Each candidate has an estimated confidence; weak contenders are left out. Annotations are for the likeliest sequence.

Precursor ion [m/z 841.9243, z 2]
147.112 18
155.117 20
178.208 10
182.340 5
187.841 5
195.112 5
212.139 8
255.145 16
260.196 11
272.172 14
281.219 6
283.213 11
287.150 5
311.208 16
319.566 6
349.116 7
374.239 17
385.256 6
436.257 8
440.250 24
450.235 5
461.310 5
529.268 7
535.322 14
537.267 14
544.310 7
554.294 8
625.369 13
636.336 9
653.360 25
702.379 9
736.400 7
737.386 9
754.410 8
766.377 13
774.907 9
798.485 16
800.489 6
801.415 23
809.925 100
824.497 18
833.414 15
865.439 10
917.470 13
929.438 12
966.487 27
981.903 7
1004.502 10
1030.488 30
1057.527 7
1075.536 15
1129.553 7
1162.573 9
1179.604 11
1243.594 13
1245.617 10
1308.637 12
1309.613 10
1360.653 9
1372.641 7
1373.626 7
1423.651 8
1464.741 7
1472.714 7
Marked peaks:
147.112,y1+ +K
260.196,y2+ +L
374.239,y3+ +N
766.377,y7+
929.438,y8+ +Y
1030.488,y9+ +T
1129.553,y10+ +V
1243.594,y11+ +N
1372.641,y12+ +E
155.117,b1+ +(+26.02)-K
212.139,b2+ +G
311.208,b3+ +V
440.250,b4+ +E
554.294,b5+ +N
653.360,b6+ +V
754.410,b7+ +T
917.470,b8+ +Y
1004.502,b9+ +S
1075.536,b10+ +A
1162.573,b11+ +S
1309.613,b12+ +M(+15.99)
1423.651,b13+ +N
544.310,y5-CH4SO+
702.379,y7-CH4SO+
865.439,y8-CH4SO+
966.487,y9-CH4SO+
1179.604,y11-CH4SO+
1308.637,y12-CH4SO+
1464.741,y14-CH4SO+
195.112,b2-NH3+
537.267,b5-NH3+
636.336,b6-NH3+
736.400,b7-H2O+
737.386,b7-NH3+
450.235,b8-H2O++
1057.527,b10-H2O+
529.268,b10-H2O++
1245.617,b12-CH4SO+
283.213,a3+
625.369,a6+
809.925,precursor-CH4SO++
833.414,precursor-NH3++
349.116,int. SM(+15.99)N
ID: (+26.02)-KGVENVTYSASM(+15.99)NLK
Probability: 0.90
Calculated monoisotopic mass: 1681.8345 Da | Error: -0.3 ppm | Cleavages seen: 14 of 14 | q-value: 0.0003 | Taxon: Flavobacterium johnsoniae | Measured neutral mass: 1681.834 Da | Order not shown by the fragments: none

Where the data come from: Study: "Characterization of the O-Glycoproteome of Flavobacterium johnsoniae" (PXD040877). Organism of origin: Flavobacterium johnsoniae UW101. Experimental condition: strain: UW101; extract: SDS-PAGE gel bands, trypsin digest. Enzymatic digestion was performed using trypsin. Recorded on Orbitrap Fusion Lumos.